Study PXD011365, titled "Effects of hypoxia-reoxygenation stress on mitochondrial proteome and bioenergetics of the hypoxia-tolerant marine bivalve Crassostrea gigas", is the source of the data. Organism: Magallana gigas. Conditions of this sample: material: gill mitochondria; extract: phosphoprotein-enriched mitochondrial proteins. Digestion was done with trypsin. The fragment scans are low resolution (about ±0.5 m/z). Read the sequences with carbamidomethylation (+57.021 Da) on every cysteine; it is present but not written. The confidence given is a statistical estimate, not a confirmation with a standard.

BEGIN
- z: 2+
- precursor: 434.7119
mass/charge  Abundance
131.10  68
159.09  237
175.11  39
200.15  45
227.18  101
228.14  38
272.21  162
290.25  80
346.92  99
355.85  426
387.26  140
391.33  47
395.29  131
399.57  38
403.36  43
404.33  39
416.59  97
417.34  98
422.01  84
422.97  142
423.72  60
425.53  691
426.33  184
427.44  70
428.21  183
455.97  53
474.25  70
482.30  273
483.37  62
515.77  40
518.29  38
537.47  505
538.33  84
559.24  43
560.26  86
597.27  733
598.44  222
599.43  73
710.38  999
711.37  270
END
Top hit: SALDSGYR
Estimated confidence: firm
Chemical formula: C36H57N11O14
Matched intensity: 67%
Backbone bonds with an ion: 6 of 7
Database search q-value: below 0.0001
Observed mass: 867.409 Da
Fragment assignments:
175.11	y1+ +R
395.29	y3+ +GY
482.30	y4+ +S
597.27	y5+ +D
710.38	y6+ +L
355.85	y6++
391.33	y7++ +A
159.09	b2+ +SA
272.21	b3+ +L
387.26	b4+ +D
474.25	b5+ +S
290.25	y5-H2O++
131.10	a2+
425.53	prec-H2O++
483.37	y4+ M+1
598.44	y5+ M+1
711.37	y6+ M+1